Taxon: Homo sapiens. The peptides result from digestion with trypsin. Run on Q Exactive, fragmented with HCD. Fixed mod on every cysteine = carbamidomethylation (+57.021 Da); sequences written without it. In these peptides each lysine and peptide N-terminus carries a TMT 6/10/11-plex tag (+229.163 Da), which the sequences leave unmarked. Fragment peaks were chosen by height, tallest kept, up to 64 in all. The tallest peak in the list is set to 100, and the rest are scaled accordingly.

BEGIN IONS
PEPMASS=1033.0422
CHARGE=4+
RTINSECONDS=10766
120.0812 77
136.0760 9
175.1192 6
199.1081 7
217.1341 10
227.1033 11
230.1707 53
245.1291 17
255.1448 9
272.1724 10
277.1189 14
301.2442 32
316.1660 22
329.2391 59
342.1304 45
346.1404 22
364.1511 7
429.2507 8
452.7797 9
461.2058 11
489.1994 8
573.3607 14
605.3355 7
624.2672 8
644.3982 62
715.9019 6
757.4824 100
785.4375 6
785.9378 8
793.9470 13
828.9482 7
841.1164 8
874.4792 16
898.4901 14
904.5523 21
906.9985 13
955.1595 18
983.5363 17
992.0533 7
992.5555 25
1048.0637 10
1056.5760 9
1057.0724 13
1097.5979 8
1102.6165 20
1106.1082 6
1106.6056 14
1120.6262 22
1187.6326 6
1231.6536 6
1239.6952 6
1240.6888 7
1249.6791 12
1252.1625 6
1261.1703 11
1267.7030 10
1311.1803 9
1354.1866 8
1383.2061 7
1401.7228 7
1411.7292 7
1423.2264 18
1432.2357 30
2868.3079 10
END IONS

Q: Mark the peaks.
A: 120.08 is imm(F); 136.08 is imm(Y); 175.12 is y1; 199.11 is int PE-CO; 217.13 is int PF-CO; 227.10 is int PE; 230.17 is tag ion; 245.13 is int PF; 255.14 is y2-NH3; 272.17 is y2; 277.12 is int FE; 301.24 is a1; 316.17 is int PFA; 329.24 is b1; 342.13 is int PED; 346.14 is int FES-H2O; 364.15 is int FES; 429.25 is int PFAL; 461.21 is int ESFP; 489.20 is int FPED; 573.36 is b3; 644.40 is b4; 715.90 is y12++; 757.48 is b5; 785.44 is y14-NH3++; 785.94 is y14-NH3++ isotope; 793.95 is y14++; 841.12 is y22+++; 874.48 is y8; 898.49 is y16-NH3++; 904.55 is b6; 907.00 is y16++; 983.54 is y18-NH3++; 992.05 is y18++; 1048.06 is y19-NH3++; 1056.58 is y19++; 1057.07 is y19++ isotope; 1097.60 is y20-NH3++; 1102.62 is b8-H2O; 1106.11 is y20++; 1106.61 is y20++ isotope; 1120.63 is b8; 1187.63 is y21++; 1239.70 is a9; 1240.69 is a9 isotope; 1249.68 is b9-H2O; 1252.16 is y22-H2O++; 1261.17 is y22++; 1267.70 is b9; 1383.21 is y24++; 1423.23 is y25-NH3++

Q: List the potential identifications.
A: VPFALFESFPEDFYVEGLPEGVPFRRPSTFGIPR (almost certain)

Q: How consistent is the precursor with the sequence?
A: Against the calculated m/z of 1033.0411, the error is +1.1 ppm.

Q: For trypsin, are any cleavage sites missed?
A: 1, C-terminal to R25.

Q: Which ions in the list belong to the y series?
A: y1, y2, y8, y12, y14, y16, y18, y19, y20, y21, y22 and y24.

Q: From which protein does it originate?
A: General transcription factor II-I (GTF2I, P78347), residues 757 to 790.